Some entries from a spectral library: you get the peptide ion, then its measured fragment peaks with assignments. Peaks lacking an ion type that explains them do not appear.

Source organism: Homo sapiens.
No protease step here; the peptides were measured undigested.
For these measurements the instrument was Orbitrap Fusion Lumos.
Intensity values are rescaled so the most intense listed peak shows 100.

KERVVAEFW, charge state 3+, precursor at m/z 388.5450
120.081 <80.43> imm(F)
159.091 <65.01> imm(W)
205.097 <22.90> y1+
584.387 <19.96> a5+
595.355 <6.91> b5-NH3+
612.382 <10.37> b5+
655.422 <17.21> a6+
666.390 <14.33> b6-NH3+
683.418 <32.37> b6+
784.465 <42.32> a7+
795.434 <20.15> b7-NH3+
812.460 <100.00> b7+
Reliability: confident

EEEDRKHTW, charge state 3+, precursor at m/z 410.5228
159.091 <100.00> imm(W)
205.097 <33.82> y1+
241.081 <29.66> b2-H2O+
306.144 <31.80> y2+
769.345 <34.38> b6-H2O+
842.428 <26.89> y6+
906.402 <32.80> b7-H2O+
953.457 <51.40> y7-H2O+
971.468 <40.97> y7+
1007.451 <30.38> b8-H2O+
1025.463 <48.73> b8+
1082.497 <38.65> y8-H2O+
Reliability: confident